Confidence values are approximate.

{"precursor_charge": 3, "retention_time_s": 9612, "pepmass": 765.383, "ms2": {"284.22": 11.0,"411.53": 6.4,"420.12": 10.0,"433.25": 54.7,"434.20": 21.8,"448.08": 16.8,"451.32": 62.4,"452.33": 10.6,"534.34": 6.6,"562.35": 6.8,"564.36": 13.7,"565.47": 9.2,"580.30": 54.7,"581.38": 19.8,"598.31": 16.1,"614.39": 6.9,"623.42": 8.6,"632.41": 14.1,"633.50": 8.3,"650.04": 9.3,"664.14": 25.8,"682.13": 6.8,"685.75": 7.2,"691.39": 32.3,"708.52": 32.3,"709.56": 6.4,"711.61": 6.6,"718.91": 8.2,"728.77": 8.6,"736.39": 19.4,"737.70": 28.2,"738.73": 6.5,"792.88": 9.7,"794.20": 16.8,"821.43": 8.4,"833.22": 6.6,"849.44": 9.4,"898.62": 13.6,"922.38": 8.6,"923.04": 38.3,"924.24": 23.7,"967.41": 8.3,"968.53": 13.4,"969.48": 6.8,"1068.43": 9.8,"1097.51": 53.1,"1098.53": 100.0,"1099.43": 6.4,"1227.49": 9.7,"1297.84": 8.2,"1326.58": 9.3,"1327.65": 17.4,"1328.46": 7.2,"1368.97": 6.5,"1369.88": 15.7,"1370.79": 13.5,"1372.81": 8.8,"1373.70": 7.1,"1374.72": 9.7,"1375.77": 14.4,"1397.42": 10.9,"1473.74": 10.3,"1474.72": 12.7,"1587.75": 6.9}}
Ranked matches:
* QAFTPSSTM[+15.9949]MEVFLQEK[+304.2071], 0.90
* QAFTPSSTMM[+15.9949]EVFLQEK[+304.2071], 0.05
PTMs: oxidation on M9 and a TMTpro tag on K17; Elemental formula: C95[13C]7H161N21[15N]2O32S2; Bonds covered: 11 of 16; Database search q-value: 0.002; Source protein: Ubiquitin-associated protein 2-like (UBAP2L, Q14157); Taxon: Homo sapiens; Order not shown by the fragments: Q1-T4, P5-S6, S7-T8
Fragment matches (top candidate): [(411.53, "y4++"), (420.12, "a4"), (433.25, "y1-H2O"), (434.20, "y1-H2O 13C"), (448.08, "b4"), (451.32, "y1"), (452.33, "y1 13C"), (534.34, "y6++"), (562.35, "y2-H2O"), (580.30, "y2"), (581.38, "y2 13C"), (632.41, "b6"), (664.14, "b12++ or y8++"), (691.39, "y3-NH3 or a7"), (708.52, "y3"), (709.56, "y3 13C"), (737.70, "b13++ or y9++"), (794.20, "b14++"), (821.43, "y4"), (922.38, "b16++"), (967.41, "b9"), (968.53, "y5"), (969.48, "y5 13C"), (1098.53, "b10"), (1099.43, "b10 13C"), (1227.49, "b11"), (1326.58, "b12"), (1327.65, "y8"), (1328.46, "y8 13C"), (1473.74, "b13"), (1474.72, "y9")]

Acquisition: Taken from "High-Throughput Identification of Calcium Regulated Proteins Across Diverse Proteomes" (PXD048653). Organism(s): Homo sapiens. Experimental condition: strain: HEK293T; material: cell lysate, soluble fraction after heating; treatment: thermal gradient 42-62 °C (PISA); fraction: 3. Digested with trypsin. Precursors were fragmented using CID; instrument: Orbitrap Eclipse. Fragment masses are of low resolution, good to about 0.5 m/z.